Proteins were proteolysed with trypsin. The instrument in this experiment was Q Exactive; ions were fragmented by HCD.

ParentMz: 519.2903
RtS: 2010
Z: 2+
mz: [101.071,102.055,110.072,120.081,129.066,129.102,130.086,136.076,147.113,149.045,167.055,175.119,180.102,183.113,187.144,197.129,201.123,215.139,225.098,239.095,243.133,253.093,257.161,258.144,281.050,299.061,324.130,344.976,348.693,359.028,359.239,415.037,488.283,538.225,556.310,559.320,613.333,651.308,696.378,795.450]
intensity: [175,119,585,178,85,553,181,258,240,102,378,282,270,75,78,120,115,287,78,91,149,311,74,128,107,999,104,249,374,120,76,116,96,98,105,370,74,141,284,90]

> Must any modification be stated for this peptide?
No modification to report.

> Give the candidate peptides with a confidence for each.
ELVHAEALR, probability 99%

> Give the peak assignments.
175.119 -> y1; 359.239 -> y3; 488.283 -> y4; 559.320 -> y5; 696.378 -> y6; 348.693 -> y6(2+); 795.450 -> y7; 243.133 -> b2; 102.055 -> a1; 215.139 -> a2; 110.072 -> imm H

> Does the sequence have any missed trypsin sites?
Zero missed sites.

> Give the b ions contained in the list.
b2.

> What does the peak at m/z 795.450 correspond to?
m/z: 795.450 | Ion: y7 | Description: the last 7 residues (VHAEALR), charge 1+